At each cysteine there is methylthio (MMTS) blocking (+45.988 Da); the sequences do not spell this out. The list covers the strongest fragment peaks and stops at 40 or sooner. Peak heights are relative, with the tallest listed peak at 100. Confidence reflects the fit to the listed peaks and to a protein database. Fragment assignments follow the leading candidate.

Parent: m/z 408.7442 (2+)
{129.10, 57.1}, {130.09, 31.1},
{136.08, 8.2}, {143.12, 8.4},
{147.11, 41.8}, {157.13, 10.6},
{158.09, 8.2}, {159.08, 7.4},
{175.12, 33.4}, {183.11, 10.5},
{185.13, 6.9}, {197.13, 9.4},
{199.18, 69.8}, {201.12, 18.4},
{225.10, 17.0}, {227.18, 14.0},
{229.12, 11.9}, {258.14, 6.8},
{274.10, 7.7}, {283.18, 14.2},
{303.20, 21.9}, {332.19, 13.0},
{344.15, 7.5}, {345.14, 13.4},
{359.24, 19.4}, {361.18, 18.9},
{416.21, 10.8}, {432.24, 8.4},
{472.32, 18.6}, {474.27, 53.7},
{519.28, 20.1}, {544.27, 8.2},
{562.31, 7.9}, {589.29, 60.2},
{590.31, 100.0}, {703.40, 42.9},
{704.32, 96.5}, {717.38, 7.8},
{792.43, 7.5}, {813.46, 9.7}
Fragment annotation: 590.31: y6, 199.18: a2, 129.10: y1-H2O, 703.40: y7, 147.11: y1, 130.09: y1-NH3, 303.20: y3, 519.28: y5, 227.18: b2, 345.14: internal ASEG, 432.24: y4, 274.10: internal SEG
Top candidate: LLASEGVK
ID confidence: firm, 99%
Chemical formula: C36H65N9O12
Precursor mass error: -1.7 ppm
Share of listed intensity explained: 46%
Cleavages seen: 6 of 7
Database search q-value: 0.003
Source protein: valine--tRNA ligase (AXG93_723s1110, A0A176VBH3)
Protein positions: 227-234
Taxon: Marchantia polymorpha
Measured neutral mass: 815.474 Da
Residues whose order the peaks leave open: G6-V7

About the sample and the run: Sample species: Marchantia polymorpha. The digest was prepared with trypsin. The instrument in this experiment was Orbitrap Exploris 480; ions were fragmented by HCD.